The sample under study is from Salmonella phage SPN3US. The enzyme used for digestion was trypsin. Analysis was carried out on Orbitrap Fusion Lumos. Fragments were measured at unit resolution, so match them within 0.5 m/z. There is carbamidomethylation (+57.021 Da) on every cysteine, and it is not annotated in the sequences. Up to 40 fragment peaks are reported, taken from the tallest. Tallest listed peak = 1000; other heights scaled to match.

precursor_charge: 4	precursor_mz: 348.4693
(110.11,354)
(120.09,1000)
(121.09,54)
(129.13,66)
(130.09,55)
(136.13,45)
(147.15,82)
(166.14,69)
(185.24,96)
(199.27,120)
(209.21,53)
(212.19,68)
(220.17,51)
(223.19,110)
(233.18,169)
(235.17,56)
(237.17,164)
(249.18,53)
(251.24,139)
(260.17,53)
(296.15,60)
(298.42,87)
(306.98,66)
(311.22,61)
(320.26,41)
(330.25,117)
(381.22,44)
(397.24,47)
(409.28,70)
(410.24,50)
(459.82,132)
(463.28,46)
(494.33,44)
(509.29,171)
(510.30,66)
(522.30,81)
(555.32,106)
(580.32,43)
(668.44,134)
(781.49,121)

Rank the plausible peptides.
FIIVHLLGTHIK
Confidence: very strong

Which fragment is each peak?
147.15 [y(1)]; 260.17 [y(2)]; 397.24 [y(3)]; 199.27 [y(3)(2+)]; 555.32 [y(5)]; 668.44 [y(6)]; 781.49 [y(7)]; 459.82 [y(8)(2+)]; 509.29 [y(9)(2+)]; 237.17 [b(4)(2+)]; 129.13 [y(1)-H2O]; 233.18 [a(2)]; 110.11 [immonium H]; 120.09 [immonium F]

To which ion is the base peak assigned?
m/z 120.09: immonium F, the immonium ion of phenylalanine.

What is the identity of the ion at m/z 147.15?
At m/z 147.15 the ion is y(1), which denotes the last residue (K), charge 1+.

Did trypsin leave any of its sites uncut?
None.